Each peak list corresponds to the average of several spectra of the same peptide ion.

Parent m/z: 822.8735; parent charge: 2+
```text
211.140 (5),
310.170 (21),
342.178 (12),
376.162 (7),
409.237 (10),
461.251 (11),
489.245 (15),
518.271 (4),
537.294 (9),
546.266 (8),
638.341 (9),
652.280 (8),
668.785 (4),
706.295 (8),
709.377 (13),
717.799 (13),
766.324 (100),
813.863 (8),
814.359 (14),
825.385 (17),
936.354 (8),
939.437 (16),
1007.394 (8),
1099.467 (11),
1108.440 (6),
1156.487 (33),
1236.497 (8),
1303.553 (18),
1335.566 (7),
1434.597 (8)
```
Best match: LPMFGC(cam)N(deam)DATQVYK, probability 99%
Chemical formula: C72H109N17O23S2; Calculated monoisotopic mass: 1643.7324 Da; Intensity explained: 95%; Backbone bonds with an ion: 11 of 13; Protein's organism: Zea mays
Explained peaks:
```text
211.140 (5) "b2",
310.170 (21) "y2",
342.178 (12) "b3",
376.162 (7) "int. PMF",
409.237 (10) "y3",
461.251 (11) "a4",
489.245 (15) "b4",
518.271 (4) "a5",
537.294 (9) "y4",
546.266 (8) "b5",
638.341 (9) "y5",
652.280 (8) "y11^2",
668.785 (4) "unknown",
706.295 (8) "b6",
709.377 (13) "y6",
717.799 (13) "y12^2",
766.324 (100) "y13^2",
813.863 (8) "precursor-H2O^2",
814.359 (14) "precursor-NH3^2",
825.385 (17) "unknown",
936.354 (8) "b8",
939.437 (16) "y8",
1007.394 (8) "b9",
1099.467 (11) "y9",
1108.440 (6) "b10",
1156.487 (33) "y10",
1236.497 (8) "b11",
1303.553 (18) "y11",
1335.566 (7) "b12",
1434.597 (8) "y12"
```

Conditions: Biological source: Zea mays. For these spectra the fragmentation method was CID.